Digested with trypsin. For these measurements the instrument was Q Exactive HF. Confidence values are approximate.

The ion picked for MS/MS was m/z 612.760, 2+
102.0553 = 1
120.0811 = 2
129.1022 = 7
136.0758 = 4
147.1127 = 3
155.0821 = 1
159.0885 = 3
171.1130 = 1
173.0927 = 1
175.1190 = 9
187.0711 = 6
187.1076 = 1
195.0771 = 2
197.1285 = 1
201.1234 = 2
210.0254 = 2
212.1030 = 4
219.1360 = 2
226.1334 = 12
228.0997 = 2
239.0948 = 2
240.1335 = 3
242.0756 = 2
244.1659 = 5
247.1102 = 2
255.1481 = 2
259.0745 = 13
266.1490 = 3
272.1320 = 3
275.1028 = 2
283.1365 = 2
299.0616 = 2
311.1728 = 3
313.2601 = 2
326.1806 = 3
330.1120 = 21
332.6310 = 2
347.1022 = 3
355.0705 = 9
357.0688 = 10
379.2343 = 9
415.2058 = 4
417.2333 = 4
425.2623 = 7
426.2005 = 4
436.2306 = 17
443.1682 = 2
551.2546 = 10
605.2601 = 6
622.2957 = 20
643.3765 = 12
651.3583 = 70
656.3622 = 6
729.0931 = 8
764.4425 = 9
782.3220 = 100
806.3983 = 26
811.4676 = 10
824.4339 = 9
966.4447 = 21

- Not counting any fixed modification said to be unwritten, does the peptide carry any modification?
  Yes, report cyclisation to pyroglutamate on the N-terminus, oxidation on M2 and carbamidomethylation on C5.

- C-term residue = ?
  Arginine (R).

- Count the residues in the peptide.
  The peptide has 10 residues.

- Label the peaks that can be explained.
  175.1190 is y1 +R | 436.2306 is y3 +FN | 551.2546 is y4 +D | 622.2957 is y5 +A | 782.3220 is y6 +C[+57.0215] | 966.4447 is y8 +AI | 259.0745 is b2 +[-17.0265]-QM[+15.9949] | 330.1120 is b3 +A | 272.1320 is y2-17 | 195.0771 is b2-64 | 187.0711 is internal-AD | 347.1022 is internal-C[+57.0215]AD | 120.0811 is immonium F

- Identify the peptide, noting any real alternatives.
  1) [-17.0265]-QM[+15.9949]AIC[+57.0215]ADFNR	0.99